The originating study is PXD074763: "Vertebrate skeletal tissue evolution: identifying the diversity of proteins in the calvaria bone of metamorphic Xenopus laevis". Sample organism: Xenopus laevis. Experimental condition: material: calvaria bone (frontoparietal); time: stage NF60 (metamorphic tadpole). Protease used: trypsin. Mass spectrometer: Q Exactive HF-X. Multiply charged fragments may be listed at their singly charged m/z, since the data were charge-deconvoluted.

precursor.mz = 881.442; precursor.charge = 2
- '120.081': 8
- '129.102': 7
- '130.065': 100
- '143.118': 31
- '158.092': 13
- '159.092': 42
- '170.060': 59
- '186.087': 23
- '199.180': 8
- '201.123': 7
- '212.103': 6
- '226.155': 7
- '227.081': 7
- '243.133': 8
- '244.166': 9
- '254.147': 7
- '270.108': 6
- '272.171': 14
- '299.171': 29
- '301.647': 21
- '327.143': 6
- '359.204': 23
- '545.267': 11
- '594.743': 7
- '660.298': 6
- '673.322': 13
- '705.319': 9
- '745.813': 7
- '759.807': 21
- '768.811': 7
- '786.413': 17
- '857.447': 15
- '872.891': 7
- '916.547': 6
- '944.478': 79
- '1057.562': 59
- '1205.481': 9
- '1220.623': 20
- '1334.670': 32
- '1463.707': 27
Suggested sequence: NALENYLSALQADSPR, probability 99%
Chemical formula: C75H120N22O27
Calculated monoisotopic mass: 1760.8693 Da
Backbone bonds with an ion: 12 of 15
Marked peaks:
158.092  a2
186.087  b2
201.123  int. LS
243.133  int. LE
272.171  y2
299.171  b3
359.204  y3
545.267  y5
673.322  y6
705.319  b6
786.413  y7
857.447  y8
944.478  y9
1057.562  y10
1220.623  y11
1334.670  y12
1463.707  y13